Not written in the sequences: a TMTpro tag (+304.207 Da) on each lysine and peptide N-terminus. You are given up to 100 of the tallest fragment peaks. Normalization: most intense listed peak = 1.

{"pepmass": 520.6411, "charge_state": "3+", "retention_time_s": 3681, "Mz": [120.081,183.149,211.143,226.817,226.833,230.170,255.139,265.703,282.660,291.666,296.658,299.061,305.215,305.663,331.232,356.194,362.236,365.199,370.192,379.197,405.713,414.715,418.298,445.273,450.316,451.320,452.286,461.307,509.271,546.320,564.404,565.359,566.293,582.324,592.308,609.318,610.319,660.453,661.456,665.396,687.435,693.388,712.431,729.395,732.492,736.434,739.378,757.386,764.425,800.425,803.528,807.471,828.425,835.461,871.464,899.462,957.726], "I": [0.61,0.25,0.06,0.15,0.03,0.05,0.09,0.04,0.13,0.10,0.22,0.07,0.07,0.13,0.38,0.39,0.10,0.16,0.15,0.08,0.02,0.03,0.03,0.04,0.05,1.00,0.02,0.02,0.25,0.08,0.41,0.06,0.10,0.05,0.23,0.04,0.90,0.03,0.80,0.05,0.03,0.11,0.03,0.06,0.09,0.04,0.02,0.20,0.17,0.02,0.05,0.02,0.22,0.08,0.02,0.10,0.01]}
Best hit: GM[Oxidation]TFAAPIK
Assignment confidence: almost certain
Elemental formula: C59[13C]14H120N12[15N]4O18S
Theoretical neutral mass: 1558.9038 Da
Error: -1.5 ppm
Bonds covered: 8 of 8
From protein: DNA-directed RNA polymerase subunit beta (rpoB, Q6MJ09)
Protein's organism: Bdellovibrio bacteriovorus
Precursor neutral mass: 1558.901 Da
What each peak is: imm. F = 120.081; PI-CO internal = 183.149; PI internal = 211.143; cleaved tag = 305.215; y_3 2+ = 331.232; b_1 = 362.236; b_2-CH4SO = 445.273; y_1 = 451.320; b_2 = 509.271; b_3-CH4SO = 546.320; y_2 = 564.404; a_3 = 582.324; b_3-H2O = 592.308; b_3 = 610.319; y_3 = 661.456; b_4-CH4SO = 693.388; a_4 = 729.395; y_4 = 732.492; b_4-H2O = 739.378; b_4 = 757.386; b_5-CH4SO = 764.425; a_5 = 800.425; y_5 = 803.528; b_5 = 828.425; b_6-CH4SO = 835.461; a_6 = 871.464; b_6 = 899.462

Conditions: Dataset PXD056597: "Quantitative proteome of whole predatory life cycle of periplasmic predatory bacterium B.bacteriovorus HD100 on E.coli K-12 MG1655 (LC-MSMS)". Sample organism: Bdellovibrio bacteriovorus HD100. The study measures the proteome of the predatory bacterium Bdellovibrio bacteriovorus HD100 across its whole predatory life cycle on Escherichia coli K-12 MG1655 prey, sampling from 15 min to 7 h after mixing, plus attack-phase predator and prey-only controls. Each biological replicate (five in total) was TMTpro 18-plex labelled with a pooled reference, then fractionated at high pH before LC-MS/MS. Recorded for this sample: strain: HD100 and K-12 MG1655; material: cell pellet; genotype: wild type; medium: Ca/HEPES buffer. For digestion, trypsin was used. Note that the instrument was Orbitrap Fusion Lumos.